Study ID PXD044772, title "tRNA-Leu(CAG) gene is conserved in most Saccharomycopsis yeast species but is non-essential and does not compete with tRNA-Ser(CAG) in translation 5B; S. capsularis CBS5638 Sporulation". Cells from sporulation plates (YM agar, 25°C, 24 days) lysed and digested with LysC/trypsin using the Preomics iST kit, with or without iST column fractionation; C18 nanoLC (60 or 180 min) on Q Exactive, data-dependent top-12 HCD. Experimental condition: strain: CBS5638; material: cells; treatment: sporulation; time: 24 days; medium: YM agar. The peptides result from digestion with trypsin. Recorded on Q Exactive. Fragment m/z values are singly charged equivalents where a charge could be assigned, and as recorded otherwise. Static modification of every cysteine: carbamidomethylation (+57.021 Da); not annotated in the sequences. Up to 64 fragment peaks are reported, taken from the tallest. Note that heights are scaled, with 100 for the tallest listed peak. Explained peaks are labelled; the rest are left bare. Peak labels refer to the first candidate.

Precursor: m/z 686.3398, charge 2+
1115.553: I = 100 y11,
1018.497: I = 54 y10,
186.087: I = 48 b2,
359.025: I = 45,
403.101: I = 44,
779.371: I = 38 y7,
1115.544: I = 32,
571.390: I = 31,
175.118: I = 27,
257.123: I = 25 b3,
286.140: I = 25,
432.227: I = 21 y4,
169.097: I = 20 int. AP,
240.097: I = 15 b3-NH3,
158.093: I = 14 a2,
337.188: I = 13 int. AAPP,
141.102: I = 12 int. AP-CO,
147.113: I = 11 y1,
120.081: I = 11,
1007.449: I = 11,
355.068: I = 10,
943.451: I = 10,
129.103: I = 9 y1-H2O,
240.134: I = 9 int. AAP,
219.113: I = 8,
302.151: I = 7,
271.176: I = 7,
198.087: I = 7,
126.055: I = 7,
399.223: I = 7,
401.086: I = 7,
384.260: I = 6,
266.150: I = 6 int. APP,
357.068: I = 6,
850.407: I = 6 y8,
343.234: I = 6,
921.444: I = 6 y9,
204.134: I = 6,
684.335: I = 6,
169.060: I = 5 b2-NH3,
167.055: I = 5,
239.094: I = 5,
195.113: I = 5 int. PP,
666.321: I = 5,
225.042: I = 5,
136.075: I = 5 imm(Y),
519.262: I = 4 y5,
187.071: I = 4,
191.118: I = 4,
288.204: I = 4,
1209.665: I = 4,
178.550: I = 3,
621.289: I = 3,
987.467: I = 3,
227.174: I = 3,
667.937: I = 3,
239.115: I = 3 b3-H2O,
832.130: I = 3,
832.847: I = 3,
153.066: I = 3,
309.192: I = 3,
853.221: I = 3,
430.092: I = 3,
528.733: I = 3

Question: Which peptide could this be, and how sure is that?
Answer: NAAPPAAPYSPGMK
Certainty: 99%

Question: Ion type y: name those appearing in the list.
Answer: y1, y4, y5, y7, y8, y9, y10 and y11.

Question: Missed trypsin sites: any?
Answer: Count: 0.

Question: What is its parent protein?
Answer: Isoleucine biosynthesis protein (DASC09_056470, A0AAV5QW21, Saccharomycopsis crataegensis), residues 32 to 45.

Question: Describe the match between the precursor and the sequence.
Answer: The deviation from the calculated m/z of 686.3399 is -0.2 ppm.